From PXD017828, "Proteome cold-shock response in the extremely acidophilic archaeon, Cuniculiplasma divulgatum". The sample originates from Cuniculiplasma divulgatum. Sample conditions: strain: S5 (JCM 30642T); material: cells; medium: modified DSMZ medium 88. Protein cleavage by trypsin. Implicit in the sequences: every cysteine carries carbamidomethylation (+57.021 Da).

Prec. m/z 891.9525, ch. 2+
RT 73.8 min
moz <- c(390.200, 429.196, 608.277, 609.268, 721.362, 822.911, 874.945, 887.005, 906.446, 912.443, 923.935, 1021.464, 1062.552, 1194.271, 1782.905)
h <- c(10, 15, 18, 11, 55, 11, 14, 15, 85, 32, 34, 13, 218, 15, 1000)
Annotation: 390.200 (b3), 608.277 (b5), 721.362 (b6), 1062.552 (y9), 1782.905 (parent)
Peptide call: FLESMIPYLGLQDEK
Certainty: tentative
Precursor neutral mass: 1781.890 Da